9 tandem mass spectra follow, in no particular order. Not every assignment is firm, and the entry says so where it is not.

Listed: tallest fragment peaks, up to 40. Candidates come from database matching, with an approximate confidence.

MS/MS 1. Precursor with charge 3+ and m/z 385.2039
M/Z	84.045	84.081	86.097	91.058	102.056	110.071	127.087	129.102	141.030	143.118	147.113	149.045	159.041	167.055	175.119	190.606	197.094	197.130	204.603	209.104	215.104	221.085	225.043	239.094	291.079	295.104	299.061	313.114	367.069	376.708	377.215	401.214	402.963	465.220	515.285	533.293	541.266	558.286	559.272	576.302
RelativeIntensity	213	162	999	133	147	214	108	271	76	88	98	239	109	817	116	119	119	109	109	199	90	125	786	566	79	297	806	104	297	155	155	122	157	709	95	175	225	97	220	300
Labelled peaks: 147.113 is y1+ +K | 576.302 is y4+ +EEK(carb) | 209.104 is b2+ +HA | 204.603 is b4++ +AQ | 465.220 is b5+ +G | 129.102 is y1-H2O+ | 558.286 is y4-H2O+ | 559.272 is y4-NH3+ | 84.045 is E-H2O immonium | 84.081 is K-NH3 immonium | 86.097 is L/I immonium | 102.056 is E immonium | 110.071 is H immonium
Rank 1: HAAQGLEEK(carb)K [fairly high, 85%]; alternatively HAAQGLEEKK(carb) [very low, 5%]

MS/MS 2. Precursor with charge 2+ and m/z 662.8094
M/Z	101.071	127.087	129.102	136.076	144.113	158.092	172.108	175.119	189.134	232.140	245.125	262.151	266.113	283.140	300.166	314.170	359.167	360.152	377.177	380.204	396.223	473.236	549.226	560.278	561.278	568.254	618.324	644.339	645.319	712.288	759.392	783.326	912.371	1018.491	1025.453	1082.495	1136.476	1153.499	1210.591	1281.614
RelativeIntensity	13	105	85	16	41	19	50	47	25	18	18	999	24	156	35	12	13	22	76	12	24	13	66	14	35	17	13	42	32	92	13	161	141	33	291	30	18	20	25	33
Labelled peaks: 175.119 is y1+ +R | 262.151 is y2+ +S | 377.177 is y3+ +D | 549.226 is y5+ +GD | 712.288 is y6+ +Y | 783.326 is y7+ +A | 912.371 is y8+ +E | 1025.453 is y9+ +L | 172.108 is b1+ +(carb)-K | 300.166 is b2+ +Q | 158.092 is y1-NH3+ | 245.125 is y2-NH3+ | 359.167 is y3-H2O+ | 360.152 is y3-NH3+ | 266.113 is y5-H2O++ | 1136.476 is y10-NH3+ | 568.254 is y10-H2O++ | 283.140 is b2-NH3+ | 396.223 is b3-NH3+ | 144.113 is a1+ | 314.170 is LEA internal | 101.071 is Q immonium | 136.076 is Y immonium
Rank 1: (carb)-KQLEAYGDDSR [medium, 75%]; alternatively K(carb)QLEAYGDDSR [very low, 15%]

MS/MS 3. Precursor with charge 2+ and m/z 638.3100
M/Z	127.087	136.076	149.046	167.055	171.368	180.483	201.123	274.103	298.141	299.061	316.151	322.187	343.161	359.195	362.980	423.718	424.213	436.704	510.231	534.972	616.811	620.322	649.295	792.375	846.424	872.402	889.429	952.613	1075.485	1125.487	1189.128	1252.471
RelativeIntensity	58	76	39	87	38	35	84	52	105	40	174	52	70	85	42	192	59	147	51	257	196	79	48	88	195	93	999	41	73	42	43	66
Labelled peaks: 792.375 is y6+ | 889.429 is y7+ +P | 1075.485 is y9+ +DA | 201.123 is b2+ +IS | 316.151 is b3+ +D | 872.402 is y7-NH3+ | 436.704 is y7-NH3++ | 298.141 is b3-H2O+ | 274.103 is SDA internal
Rank 1: ISDAPGK(carb)TQC(cam)R [low, 40%]; alternatively another sequence or form [low, 60%]

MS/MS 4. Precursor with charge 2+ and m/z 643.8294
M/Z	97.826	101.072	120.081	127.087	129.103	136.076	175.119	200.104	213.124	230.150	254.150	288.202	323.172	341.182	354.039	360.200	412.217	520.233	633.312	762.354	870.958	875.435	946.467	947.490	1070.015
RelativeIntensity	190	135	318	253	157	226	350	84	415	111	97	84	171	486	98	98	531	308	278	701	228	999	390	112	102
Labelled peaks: 175.119 is y1+ +R | 360.200 is y3+ +GQ | 520.233 is y4+ +C(cam) | 633.312 is y5+ +L | 762.354 is y6+ +E | 875.435 is y7+ +L | 946.467 is y8+ +A | 213.124 is b2+ +(fo)-IA | 341.182 is b3+ +Q | 412.217 is b4+ +A | 323.172 is b3-H2O+ | 200.104 is AQ internal | 101.072 is Q immonium
Rank 1: (fo)-IAQALELC(cam)GQR [fairly high, 90%]

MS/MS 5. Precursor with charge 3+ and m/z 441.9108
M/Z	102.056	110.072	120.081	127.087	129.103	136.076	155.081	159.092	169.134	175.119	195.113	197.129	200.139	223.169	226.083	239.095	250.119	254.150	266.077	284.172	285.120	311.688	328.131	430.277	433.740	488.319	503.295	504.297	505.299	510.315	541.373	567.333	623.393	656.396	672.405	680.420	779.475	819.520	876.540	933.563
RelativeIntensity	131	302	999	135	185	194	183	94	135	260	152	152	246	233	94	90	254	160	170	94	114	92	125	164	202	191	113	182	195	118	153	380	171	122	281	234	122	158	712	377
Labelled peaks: 175.119 is y1+ +R | 567.333 is y4+ +H(cam)VV | 284.172 is y4++ | 680.420 is y5+ +L | 876.540 is y7+ +PV | 933.563 is y8+ +G | 226.083 is b2-H2O+ | 102.056 is a1+ | 127.087 is GP-CO internal | 155.081 is GP internal | 169.134 is PV-CO internal | 197.129 is PV internal | 254.150 is GPV internal | 110.072 is H immonium | 120.081 is F immonium
Rank 1: ENFGPVLH(cam)VVR [very low, 35%]; alternatively another sequence or form [medium, 65%]

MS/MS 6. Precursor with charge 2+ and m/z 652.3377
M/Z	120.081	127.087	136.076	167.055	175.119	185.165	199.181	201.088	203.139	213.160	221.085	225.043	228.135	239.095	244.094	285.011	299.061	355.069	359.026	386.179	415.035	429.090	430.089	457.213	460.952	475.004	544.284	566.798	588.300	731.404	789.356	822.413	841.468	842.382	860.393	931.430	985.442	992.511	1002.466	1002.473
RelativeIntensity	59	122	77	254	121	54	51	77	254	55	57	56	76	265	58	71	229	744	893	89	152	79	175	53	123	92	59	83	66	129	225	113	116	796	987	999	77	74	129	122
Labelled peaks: 203.139 is y2+ +LA | 789.356 is b6+ | 860.393 is b7+ +A | 931.430 is b8+ +A | 1002.466 is b9+ +A | 386.179 is b6-H2O++ | 842.382 is b7-H2O+ | 457.213 is b8-H2O++ | 985.442 is b9-NH3+ | 185.165 is VL-CO internal | 213.160 is VL internal | 244.094 is DQ internal
Rank 1: K(carb)C(cam)LDQTAAAVLA [very low, 30%]; alternatively (carb)-KC(cam)LDQTAAAVLA [very low, 10%]; alternatively another sequence or form [low, 60%]

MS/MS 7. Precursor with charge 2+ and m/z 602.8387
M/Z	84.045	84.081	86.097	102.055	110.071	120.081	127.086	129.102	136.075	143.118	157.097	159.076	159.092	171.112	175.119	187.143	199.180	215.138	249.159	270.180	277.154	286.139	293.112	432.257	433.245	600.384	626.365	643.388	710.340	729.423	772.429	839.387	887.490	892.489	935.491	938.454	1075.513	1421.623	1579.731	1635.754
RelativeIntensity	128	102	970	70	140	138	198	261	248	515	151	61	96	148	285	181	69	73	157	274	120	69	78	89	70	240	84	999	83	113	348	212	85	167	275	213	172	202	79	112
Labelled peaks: 175.119 is y1+ +R | 643.388 is y5+ | 935.491 is y7+ +YE | 157.097 is b2+ +GV | 270.180 is b3+ +L | 433.245 is b4+ +Y | 772.429 is b7+ +EPL | 626.365 is y5-NH3+ | 129.102 is a2+ | 249.159 is LY-CO internal | 277.154 is LY internal | 293.112 is YE internal | 84.045 is E-H2O immonium | 86.097 is L/I immonium | 102.055 is E immonium | 136.075 is Y immonium
Rank 1: GVLYEPLK(carb)SR [fairly high, 85%]; alternatively another sequence or form [very low, 15%]

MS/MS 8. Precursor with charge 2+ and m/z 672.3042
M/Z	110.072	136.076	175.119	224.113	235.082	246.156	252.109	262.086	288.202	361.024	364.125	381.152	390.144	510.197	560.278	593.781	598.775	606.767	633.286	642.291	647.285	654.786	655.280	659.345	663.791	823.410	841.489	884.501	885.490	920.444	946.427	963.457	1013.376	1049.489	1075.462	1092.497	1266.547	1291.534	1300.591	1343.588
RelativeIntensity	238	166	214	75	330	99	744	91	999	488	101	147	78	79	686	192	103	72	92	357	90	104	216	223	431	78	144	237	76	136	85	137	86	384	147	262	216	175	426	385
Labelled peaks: 175.119 is y1+ +R | 288.202 is y2+ +L | 963.457 is y7+ | 1092.497 is y8+ +E | 252.109 is b2+ +NH | 381.152 is b3+ +E | 510.197 is b4+ +E | 946.427 is y7-NH3+ | 606.767 is y9-NH3++ | 235.082 is b2-NH3+ | 364.125 is b3-NH3+ | 224.113 is a2+ | 663.791 is prec-NH3++ | 110.072 is H immonium
Rank 1: NHEEEMK(carb)DLR [medium, 80%]; alternatively another sequence or form [very low, 20%]

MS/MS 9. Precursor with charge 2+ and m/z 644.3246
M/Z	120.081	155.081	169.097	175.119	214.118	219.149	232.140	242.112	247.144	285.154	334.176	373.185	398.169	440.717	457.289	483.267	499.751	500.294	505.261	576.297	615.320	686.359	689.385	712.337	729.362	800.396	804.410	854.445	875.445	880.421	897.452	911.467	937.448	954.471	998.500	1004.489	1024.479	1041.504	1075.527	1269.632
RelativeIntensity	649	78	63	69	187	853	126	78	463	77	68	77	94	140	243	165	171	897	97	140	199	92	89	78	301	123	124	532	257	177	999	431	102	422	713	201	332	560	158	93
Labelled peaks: 175.119 is y1+ +R | 232.140 is y2+ +G | 500.294 is y4+ +PK(carb) | 615.320 is y5+ +D | 729.362 is y6+ +N | 800.396 is y7+ +A | 897.452 is y8+ +P | 954.471 is y9+ +G | 1041.504 is y10+ +S | 247.144 is b2+ +VF | 334.176 is b3+ +S | 483.267 is y4-NH3+ | 712.337 is y6-NH3+ | 880.421 is y8-NH3+ | 440.717 is y8-NH3++ | 937.448 is y9-NH3+ | 1024.479 is y10-NH3+ | 373.185 is b4-H2O+ | 219.149 is a2+ | 155.081 is GP internal | 169.097 is PA internal | 242.112 is SGP internal | 398.169 is PAND internal | 120.081 is F immonium
Rank 1: VFSGPANDPK(carb)GR [fairly high, 90%]

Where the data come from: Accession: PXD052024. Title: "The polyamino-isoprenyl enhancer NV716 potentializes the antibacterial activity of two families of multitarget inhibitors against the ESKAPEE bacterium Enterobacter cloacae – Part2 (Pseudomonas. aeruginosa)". Organism(s): Pseudomonas aeruginosa BWHPSA046. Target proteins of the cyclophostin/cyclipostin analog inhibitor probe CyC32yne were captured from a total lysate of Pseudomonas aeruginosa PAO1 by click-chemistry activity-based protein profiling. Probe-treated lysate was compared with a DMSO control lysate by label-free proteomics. Enzyme: trypsin. Which instrument? Q Exactive Plus. Fragment peaks have been charge-reduced to 1+ wherever their charge could be determined.